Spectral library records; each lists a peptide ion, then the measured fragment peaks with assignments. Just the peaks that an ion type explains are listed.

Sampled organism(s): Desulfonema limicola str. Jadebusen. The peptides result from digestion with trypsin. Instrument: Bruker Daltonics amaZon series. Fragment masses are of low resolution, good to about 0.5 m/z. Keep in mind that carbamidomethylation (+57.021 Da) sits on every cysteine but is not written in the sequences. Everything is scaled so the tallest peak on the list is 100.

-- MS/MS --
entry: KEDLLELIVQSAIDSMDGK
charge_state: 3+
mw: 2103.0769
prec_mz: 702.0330
355.2 | 7 = b3-H2O
450.3 | 9 = y4
526.3 | 6 = y10++
537.3 | 7 = y5
591.7 | 8 = b10++
652.4 | 21 = y6
661.7 | 35 = b12-H2O++
670.5 | 65 = b12++
696.4 | 91 = p-H2O+++
753.5 | 15 = y14++
765.5 | 100 = y7
784.5 | 19 = b14++
836.6 | 12 = y8
841.6 | 13 = b7
893.9 | 20 = b16++
923.6 | 7 = y9
951.1 | 31 = b17++
954.6 | 16 = b8
1453.0 | 99 = b13
Conf.: 99%

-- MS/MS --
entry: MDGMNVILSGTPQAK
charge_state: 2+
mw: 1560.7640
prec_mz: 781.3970
443.3 | 34 = y4
544.4 | 12 = y5
549.3 | 4 = b5
601.4 | 23 = y6
631.3 | 8 = b6-NH3
648.4 | 12 = b6
670.5 | 5 = y7-H2O
688.5 | 30 = y7
744.5 | 8 = b7-NH3
761.4 | 19 = b7
772.6 | 100 = p-H2O++
801.5 | 29 = y8
856.5 | 12 = b8-H2O
874.6 | 10 = b8
896.6 | 3 = y9-H2O
914.6 | 23 = y9
943.6 | 8 = b9-H2O
961.5 | 10 = b9
1001.6 | 2 = b10-NH3
1101.6 | 17 = b11-H2O
1119.7 | 25 = b11
1127.9 | 4 = y11
Conf.: 99%

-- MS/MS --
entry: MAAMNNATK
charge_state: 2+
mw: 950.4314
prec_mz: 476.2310
175.0 | 42 = a2
202.9 | 52 = b2
248.1 | 8 = y2
274.0 | 30 = b3 or y5++
319.2 | 11 = y3
375.2 | 33 = y7++
405.1 | 14 = b4
433.6 | 10 = y4
547.4 | 33 = y5
678.5 | 30 = y6
687.3 | 4 = b7-NH3
749.5 | 100 = y7
820.6 | 22 = y8
821.5 | 11 = y8 isotope
Conf.: 99%